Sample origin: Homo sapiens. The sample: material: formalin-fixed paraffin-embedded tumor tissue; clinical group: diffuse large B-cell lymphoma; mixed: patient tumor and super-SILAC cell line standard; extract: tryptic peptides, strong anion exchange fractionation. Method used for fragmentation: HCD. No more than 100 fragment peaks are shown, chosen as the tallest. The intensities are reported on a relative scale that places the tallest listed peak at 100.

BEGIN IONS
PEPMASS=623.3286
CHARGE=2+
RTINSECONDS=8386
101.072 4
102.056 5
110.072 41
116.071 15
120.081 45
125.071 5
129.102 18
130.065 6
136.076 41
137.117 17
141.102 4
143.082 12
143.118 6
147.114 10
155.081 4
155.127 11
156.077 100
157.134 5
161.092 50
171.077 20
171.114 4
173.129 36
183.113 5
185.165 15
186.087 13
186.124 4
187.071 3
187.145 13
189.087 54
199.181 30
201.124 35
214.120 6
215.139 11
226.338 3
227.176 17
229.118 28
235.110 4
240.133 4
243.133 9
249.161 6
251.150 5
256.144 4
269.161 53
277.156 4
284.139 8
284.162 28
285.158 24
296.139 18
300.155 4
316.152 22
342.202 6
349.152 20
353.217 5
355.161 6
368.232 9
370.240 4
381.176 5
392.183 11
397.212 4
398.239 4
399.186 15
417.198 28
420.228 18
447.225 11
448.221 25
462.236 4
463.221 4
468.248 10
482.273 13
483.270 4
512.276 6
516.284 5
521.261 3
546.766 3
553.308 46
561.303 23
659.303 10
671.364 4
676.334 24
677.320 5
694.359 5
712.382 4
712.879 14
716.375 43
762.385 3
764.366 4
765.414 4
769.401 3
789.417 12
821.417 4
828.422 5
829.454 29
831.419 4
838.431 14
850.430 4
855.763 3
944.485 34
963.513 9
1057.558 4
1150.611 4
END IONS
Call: TSLDLYANVIH
Assignment confidence: secure, 99%
Modifications: none | Elemental formula: C56H88N14O18 | Error: +2.0 ppm | Cleavages seen: 9 of 10 | Species: Homo sapiens
Peak assignments: y1 156.077 | y2 269.161 | y3 368.232 | y4 482.273 | y5 553.308 | y5++ 277.156 | y6 716.375 | y7 829.454 | y8 944.485 | b2 189.087 | b4 417.198 | y2-H2O 251.150 | b2-H2O 171.077 | b3-H2O 284.162 | b4-H2O 399.186 | b5-H2O 512.276 | a2 161.092 | internal-SL-CO 173.129 | internal-SL-H2O 183.113 | internal-AN 186.087 | internal-NV-CO 186.124 | internal-SL 201.124 | internal-NV 214.120 | internal-LD 229.118 | internal-YA 235.110 | internal-ANV 285.158 | internal-SLD 316.152 | internal-LDL 342.202 | internal-YAN 349.152 | internal-DLY 392.183 | internal-ANVI 398.239 | internal-YANV 448.221 | internal-LYAN 462.236 | internal-DLYA 463.221 | imm(H) 110.072 | imm(Y) 136.076